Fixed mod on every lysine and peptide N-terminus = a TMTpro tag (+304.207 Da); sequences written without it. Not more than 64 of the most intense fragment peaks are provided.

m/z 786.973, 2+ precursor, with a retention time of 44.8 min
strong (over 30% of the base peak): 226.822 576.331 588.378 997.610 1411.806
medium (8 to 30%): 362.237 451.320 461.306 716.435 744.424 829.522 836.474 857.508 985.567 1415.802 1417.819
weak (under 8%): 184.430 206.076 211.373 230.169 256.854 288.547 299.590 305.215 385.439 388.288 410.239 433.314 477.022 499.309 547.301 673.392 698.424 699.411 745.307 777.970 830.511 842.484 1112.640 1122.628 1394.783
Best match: GVDPALQHK (0.99)
Monoisotopic mass: 1571.9281 Da; Matched intensity: 68%; Bonds covered: 8 of 8; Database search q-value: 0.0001
Assigned peaks:
576.331 b3
997.610 y6
588.378 y2
451.320 y1
716.435 y3
744.424 b5
985.567 b7
829.522 y4
857.508 b6
461.306 b2
362.237 b1
305.215 whole tag
699.411 y3-17
1112.640 y7
1122.628 b8
698.424 y3-18
499.309 y6^2
547.301 internal-PALQH
777.970 prec-18^2
410.239 internal-PALQ
433.314 a2
673.392 b4

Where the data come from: Enzyme: trypsin. The instrument used was Orbitrap Fusion Lumos.